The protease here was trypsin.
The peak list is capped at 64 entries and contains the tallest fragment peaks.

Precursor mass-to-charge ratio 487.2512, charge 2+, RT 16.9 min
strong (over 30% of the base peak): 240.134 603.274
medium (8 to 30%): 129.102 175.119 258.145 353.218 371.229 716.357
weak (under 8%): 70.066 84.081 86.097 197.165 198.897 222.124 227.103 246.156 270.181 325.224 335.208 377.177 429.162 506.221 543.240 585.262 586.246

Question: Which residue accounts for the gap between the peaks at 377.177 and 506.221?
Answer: The match is glutamate (E): gap 129.044, residue mass 129.043.

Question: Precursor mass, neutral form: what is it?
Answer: Multiplying (m/z − 1.00728) by 2 gives a neutral mass of 972.488 Da.

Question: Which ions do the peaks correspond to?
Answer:
- y5, 603.274
- b2-H2O, 240.134
- b3, 371.229
- y6, 716.357
- b3-H2O, 353.218
- y1, 175.119
- b2, 258.145
- y3, 377.177
- immonium L/I, 86.097
- immonium K-NH3, 84.081
- y4, 506.221
- immonium P, 70.066
- y5-NH3, 586.246
- y5-H2O, 585.262
- int PESD, 429.162
- int PE, 227.103

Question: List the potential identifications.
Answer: EKIPESDR [99%]